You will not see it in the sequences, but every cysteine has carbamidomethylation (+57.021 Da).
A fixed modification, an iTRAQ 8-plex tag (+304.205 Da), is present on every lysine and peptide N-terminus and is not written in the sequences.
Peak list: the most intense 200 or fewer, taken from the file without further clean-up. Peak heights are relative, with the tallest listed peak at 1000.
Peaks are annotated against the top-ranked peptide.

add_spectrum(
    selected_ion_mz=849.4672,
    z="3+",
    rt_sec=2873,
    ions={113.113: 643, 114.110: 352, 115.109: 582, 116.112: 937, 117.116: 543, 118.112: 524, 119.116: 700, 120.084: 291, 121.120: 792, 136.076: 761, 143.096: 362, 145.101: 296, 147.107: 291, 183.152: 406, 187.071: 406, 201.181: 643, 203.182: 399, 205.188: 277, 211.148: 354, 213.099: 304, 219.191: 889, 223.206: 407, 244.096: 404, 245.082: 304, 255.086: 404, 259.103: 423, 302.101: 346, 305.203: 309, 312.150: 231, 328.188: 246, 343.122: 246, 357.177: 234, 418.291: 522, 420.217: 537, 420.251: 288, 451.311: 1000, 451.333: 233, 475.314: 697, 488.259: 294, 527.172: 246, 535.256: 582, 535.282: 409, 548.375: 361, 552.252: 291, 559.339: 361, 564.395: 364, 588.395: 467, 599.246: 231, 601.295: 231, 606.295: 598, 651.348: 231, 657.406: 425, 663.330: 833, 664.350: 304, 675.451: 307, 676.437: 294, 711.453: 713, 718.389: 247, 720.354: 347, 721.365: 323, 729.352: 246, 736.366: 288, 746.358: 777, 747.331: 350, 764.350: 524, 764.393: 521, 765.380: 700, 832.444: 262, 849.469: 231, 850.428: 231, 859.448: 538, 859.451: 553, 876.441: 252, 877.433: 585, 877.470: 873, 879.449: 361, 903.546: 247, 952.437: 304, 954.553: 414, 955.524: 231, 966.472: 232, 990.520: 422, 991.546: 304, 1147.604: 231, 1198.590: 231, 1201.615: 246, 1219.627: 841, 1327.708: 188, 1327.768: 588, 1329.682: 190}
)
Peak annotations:
451.311: y1
564.395: y2
711.453: y3
954.553: y5
1327.768: y8
535.256: b2
606.295: b3
663.330: b4
764.350: b5
877.470: b6
990.520: b7
1219.627: b9
746.358: b5-H2O
859.448: b6-H2O
1201.615: b9-H2O
736.366: a5
136.076: imm Y
113.113: reporter ion
114.110: reporter ion
115.109: reporter ion
116.112: reporter ion
117.116: reporter ion
118.112: reporter ion
119.116: reporter ion
121.120: reporter ion
Ranking: {"DDAGTIITQPLYNEFLK": "firm"}
Calculated monoisotopic mass: 2545.3889 Da; Precursor mass error: -3.6 ppm; From protein: Chitinase (Class II) (chi2;2, Q42515); Cleavage: one end was not made by the enzyme; Residues the ladder does not order: D1-D2, T8-Q9, P10-Y12, N13-E14

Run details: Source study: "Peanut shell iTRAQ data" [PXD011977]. The sample was taken from Arachis hypogaea. Conditions of this sample: run type: fraction series; material: shell; extract: high-pH reversed-phase peptide fraction; itraq channels: mixed treatment conditions. Proteins were proteolysed with trypsin. Instrument = TripleTOF 5600.